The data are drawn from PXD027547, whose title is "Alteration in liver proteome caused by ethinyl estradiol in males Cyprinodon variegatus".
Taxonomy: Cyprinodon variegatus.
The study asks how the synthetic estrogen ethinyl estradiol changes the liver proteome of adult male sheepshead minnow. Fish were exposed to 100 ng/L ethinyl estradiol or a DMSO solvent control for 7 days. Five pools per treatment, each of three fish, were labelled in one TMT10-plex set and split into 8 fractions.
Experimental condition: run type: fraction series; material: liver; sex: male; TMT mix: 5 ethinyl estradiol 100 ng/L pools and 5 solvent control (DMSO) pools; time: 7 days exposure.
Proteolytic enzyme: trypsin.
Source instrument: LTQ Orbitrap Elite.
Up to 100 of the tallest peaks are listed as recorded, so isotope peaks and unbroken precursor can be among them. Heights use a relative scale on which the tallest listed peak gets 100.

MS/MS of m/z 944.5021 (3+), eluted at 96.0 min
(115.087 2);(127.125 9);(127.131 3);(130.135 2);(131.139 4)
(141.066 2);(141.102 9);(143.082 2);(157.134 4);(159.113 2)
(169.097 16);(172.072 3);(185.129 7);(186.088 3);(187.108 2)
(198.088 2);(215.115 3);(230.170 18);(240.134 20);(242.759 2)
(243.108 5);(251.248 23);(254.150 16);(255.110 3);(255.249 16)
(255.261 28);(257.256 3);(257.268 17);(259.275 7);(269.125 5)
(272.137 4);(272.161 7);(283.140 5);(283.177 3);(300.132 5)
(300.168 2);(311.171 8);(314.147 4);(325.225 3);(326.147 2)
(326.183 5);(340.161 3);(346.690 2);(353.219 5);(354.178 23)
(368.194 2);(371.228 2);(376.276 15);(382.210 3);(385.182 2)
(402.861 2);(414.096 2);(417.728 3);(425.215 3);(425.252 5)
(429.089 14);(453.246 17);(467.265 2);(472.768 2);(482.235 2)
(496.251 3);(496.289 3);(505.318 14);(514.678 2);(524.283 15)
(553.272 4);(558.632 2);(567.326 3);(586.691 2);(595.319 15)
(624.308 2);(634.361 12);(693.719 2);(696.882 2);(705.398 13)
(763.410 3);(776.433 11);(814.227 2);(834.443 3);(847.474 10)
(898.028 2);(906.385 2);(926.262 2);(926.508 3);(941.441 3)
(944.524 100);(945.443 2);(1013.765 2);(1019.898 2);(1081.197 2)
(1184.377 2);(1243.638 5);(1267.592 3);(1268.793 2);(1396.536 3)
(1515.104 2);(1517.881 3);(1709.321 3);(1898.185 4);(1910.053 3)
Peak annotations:
reporter: 127.125
reporter: 127.131
reporter: 130.135
reporter: 131.139
a2: 157.134
GGG internal: 172.072
b2: 185.129
AGG internal: 186.088
tag ion: 230.170
AAP internal: 240.134
AGGG internal: 243.108
b3-H2O: 254.150
b3: 272.161
PAGG internal: 283.140
AAPA internal: 311.171
b4-H2O: 353.219
PAGGA internal: 354.178
PAAAG internal: 368.194
b4: 371.228
y1: 376.276
PAAAGG internal: 425.215
PAGGAV internal: 453.246
y7++: 472.768
y2: 505.318
y3: 634.361
y4: 705.398
y5: 776.433
y6: 847.474
y7-H2O: 926.508
y12: 1243.638
Possible peptides: {"LASVPAGGAVAAPAAAGGGAAGGGGAPAAAEEK(tmt)": "probable, 90%"}
Mods: a TMT 6/10/11-plex tag on K33
Calculated monoisotopic mass: 2830.4776 Da
Matched intensity: 38%
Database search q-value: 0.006
Observed mass: 2830.484 Da
Order taken from the database: L1-A2, P5-A21, G22-A26